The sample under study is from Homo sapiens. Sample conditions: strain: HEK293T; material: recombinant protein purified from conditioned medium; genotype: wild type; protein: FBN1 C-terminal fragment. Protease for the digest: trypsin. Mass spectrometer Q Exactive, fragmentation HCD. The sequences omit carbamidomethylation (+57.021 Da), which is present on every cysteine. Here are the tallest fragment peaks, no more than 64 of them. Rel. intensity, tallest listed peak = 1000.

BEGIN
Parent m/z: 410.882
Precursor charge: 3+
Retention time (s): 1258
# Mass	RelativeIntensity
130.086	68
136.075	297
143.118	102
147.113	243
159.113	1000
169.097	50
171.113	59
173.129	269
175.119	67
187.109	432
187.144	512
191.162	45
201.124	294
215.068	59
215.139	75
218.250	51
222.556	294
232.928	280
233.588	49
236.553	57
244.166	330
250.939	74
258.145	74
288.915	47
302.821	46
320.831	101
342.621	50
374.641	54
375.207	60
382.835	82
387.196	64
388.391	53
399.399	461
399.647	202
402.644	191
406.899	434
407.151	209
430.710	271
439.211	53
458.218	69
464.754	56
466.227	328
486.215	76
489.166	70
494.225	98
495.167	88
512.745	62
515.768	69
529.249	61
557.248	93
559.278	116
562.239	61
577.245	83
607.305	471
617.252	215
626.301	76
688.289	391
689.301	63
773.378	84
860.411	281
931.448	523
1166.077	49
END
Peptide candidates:
1. LSVASFNHMPK: secure
Modifications: none
Monoisotopic mass: 1229.6227 Da
Intensity explained: 28%
Bonds covered: 8 of 10
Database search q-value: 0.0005
Precursor neutral mass: 1229.624 Da
Order not shown by the fragments: F6-H8
Ion assignments:
130.086,y1-NH3
147.113,y1
173.129,a2
201.124,b2
244.166,y2
258.145,SVA internal
375.207,y3
387.196,y6^2+
430.710,y7^2+
466.227,y8^2+
559.278,y10^2+
773.378,y6
860.411,y7
931.448,y8